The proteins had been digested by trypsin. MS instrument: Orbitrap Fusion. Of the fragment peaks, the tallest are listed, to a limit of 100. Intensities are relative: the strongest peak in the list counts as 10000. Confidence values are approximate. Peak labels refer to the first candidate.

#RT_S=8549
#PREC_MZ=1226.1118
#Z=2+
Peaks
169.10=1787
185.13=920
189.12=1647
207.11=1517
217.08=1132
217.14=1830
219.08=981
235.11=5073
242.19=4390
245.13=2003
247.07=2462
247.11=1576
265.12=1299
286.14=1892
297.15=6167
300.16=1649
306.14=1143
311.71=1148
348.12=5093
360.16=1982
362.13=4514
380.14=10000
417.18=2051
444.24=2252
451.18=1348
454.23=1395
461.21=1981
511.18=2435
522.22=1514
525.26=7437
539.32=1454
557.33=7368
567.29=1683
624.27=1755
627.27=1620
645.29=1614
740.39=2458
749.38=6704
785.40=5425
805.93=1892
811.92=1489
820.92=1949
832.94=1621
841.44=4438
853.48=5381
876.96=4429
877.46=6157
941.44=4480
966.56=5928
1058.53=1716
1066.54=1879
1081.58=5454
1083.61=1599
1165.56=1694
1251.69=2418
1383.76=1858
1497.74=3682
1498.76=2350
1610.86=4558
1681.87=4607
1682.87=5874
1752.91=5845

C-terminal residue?
Residue: glycine (G).

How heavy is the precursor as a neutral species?
The m/z less the proton mass (1.00728), all multiplied by 2, is 2450.209 Da.

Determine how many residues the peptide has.
23 residues in total.

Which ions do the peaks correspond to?
m/z 189.12: y2+ +IG
m/z 242.19: b2+ +IK
m/z 557.33: b5+ +LSD
m/z 853.48: b8+ +PAQ
m/z 966.56: b9+ +L
m/z 1081.58: b10+ +D
m/z 1251.69: b12+ +GL
m/z 1497.74: b14+ +MD
m/z 749.38: b14++
m/z 1610.86: b15+ +L
m/z 805.93: b15++
m/z 1681.87: b16+ +A
m/z 841.44: b16++
m/z 1752.91: b17+ +A
m/z 876.96: b17++
m/z 1066.54: b20++ +YTD
m/z 417.18: y4-H2O+
m/z 539.32: b5-H2O+
m/z 740.39: b14-H2O++
m/z 832.94: b16-NH3++
m/z 169.10: int(PA)
m/z 185.13: int(LA)
m/z 207.11: int(AY-CO)
m/z 217.08: int(TD)
m/z 217.14: int(LM-CO)
m/z 219.08: int(MD-CO)
m/z 235.11: int(AY)
m/z 245.13: int(LM)
m/z 247.07: int(MD)
m/z 247.11: int(YT-H2O)
m/z 265.12: int(YT)
m/z 286.14: int(LDG)
m/z 297.15: int(PAQ)
m/z 300.16: int(DLA)
m/z 306.14: int(AAY)
m/z 348.12: int(TDM)
m/z 360.16: int(LMD)
m/z 362.13: int(YTD-H2O)
m/z 380.14: int(YTD)
m/z 444.24: int(KLSD)
m/z 451.18: int(AYTD)
m/z 461.21: int(TDMI)
m/z 511.18: int(YTDM)
m/z 525.26: int(PAQLD)
m/z 877.46: b17++ iso1
m/z 1682.87: b16+ iso1

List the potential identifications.
IKLSDPAQLDGLMDLAAYTDMIG
Certainty: high

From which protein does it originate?
Glycine cleavage system H protein (gcvH-2, Q5LLG9, Ruegeria pomeroyi), residues 99 to 121.

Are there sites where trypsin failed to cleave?
1 in total, after K2.